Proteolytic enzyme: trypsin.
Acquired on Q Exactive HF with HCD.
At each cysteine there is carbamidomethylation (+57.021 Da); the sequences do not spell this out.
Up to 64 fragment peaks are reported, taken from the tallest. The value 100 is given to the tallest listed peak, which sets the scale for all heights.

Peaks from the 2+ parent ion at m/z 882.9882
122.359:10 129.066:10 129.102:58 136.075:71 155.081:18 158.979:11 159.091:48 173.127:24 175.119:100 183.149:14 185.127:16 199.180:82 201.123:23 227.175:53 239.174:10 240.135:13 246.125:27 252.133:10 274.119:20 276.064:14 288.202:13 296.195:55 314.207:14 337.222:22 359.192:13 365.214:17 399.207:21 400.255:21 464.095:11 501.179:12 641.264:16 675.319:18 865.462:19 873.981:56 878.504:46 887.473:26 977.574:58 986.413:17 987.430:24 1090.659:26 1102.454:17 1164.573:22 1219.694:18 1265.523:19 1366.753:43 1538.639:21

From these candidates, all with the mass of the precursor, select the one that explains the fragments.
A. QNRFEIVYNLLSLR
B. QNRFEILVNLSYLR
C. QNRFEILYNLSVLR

The answer is A, QNRFEIVYNLLSLR. How many b and y ions match? 11 for A, 8 for B and 8 for C.

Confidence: high
Explained peaks: y1 = 175.119 | y2 = 288.202 | y7 = 878.504 | y8 = 977.574 | y9 = 1090.659 | y10 = 1219.694 | y11 = 1366.753 | b3 = 399.207 | b5 = 675.319 | b7 = 887.473 | b9 = 1164.573 | prec-18(2+) = 873.981 | LS-28 internal = 173.127 | LL-28 internal = 199.180 | LS internal = 201.123 | LL internal = 227.175 | LLS-18 internal = 296.195 | LLS internal = 314.207 | immonium Y = 136.075